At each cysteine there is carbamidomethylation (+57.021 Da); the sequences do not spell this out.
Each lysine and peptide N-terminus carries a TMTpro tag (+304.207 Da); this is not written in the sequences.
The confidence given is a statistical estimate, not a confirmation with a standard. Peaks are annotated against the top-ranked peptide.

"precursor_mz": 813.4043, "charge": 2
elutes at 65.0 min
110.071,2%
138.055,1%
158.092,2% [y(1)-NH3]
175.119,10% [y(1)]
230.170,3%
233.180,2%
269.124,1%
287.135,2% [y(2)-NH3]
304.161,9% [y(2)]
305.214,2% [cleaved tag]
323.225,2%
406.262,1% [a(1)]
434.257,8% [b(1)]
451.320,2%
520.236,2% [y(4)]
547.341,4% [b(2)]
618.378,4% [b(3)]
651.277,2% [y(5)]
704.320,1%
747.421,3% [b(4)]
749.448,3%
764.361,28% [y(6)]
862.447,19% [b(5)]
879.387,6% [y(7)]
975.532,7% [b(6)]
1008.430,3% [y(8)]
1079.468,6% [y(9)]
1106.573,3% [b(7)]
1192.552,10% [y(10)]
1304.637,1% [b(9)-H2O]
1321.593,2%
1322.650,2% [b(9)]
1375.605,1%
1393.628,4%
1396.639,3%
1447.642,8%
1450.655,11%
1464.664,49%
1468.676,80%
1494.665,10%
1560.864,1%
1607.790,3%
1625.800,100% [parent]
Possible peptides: {"ELAEDIMSEER": "99%"}
Molecular formula: C61[13C]7H113N15[15N]2O26S | Theoretical neutral mass: 1624.7939 Da | Precursor error: +0.1 ppm | Intensity explained: 55% | Species: Rattus norvegicus | Stretches of unproven order: S8-E9

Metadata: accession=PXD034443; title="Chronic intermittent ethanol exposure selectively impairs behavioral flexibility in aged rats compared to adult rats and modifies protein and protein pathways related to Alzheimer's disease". Taxon: Rattus norvegicus. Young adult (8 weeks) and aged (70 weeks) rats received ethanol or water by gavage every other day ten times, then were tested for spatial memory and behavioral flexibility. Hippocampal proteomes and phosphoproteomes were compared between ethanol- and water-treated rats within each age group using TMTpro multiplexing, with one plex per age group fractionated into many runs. Experimental condition: material: hippocampus; time: aged (70 weeks old at start); tmt mix: ethanol gavage and water gavage rats; fraction: 4. The digest was prepared with trypsin. Mass spectrometer: Q Exactive HF.